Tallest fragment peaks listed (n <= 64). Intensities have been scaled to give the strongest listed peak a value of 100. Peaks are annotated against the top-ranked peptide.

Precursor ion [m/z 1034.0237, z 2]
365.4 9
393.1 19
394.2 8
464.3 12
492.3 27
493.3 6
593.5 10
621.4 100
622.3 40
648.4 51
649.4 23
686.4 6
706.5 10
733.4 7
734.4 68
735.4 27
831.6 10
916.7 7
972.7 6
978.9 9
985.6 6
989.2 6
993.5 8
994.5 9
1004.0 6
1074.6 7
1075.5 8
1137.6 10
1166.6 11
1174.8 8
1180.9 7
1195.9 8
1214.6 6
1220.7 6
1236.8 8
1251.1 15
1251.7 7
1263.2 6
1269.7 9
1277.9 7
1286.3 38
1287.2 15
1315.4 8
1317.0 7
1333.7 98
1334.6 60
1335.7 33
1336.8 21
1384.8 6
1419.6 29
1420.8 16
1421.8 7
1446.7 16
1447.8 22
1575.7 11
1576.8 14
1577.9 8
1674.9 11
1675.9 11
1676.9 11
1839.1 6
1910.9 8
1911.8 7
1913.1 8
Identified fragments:
- y(5), 648.4
- y(8), 993.5
- y(11), 1333.7
- y(12), 1446.7
- y(13), 1575.7
- y(14), 1674.9
- b(1), 393.1
- b(2), 492.3
- b(3), 621.4
- b(4), 734.4
- b(5), 831.6
- b(7), 1074.6
- b(10), 1419.6
- a(2), 464.3
- a(3), 593.5
- a(4), 706.5
- b(2) 13C, 493.3
- b(3) 13C, 622.3
- y(5) 13C, 649.4
- b(4) 13C, 735.4
- y(11) 13C, 1334.6
- b(10) 13C, 1420.8
- y(14) 13C, 1675.9
Rank 1: (+229.16)-YVELPGWTEDLSLC(+57.02)R (confidence 0.99)
Modifications: a TMT 6/10/11-plex tag on the N-terminus and carbamidomethylation on C14
Chemical formula: C90[13C]4H144N21[15N]O28S
Precursor mass error: -0.8 ppm
Matched intensity: 62%
Backbone bonds with an ion: 7 of 14
Measured neutral mass: 2066.033 Da

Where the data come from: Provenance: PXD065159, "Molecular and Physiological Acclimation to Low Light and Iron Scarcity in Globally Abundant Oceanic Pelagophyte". Sample: Pelagomonas calceolata. Sample details: strain: CCMP1756; material: cells; medium: Aquil synthetic seawater; mixed conditions: iron replete, deplete and resupply at high and low light, day and night, plus pooled reference; fraction: 10. Digestion protease: trypsin. Setup: LTQ Orbitrap Velos, CID. MS2 resolution: low (0.5 m/z tolerance).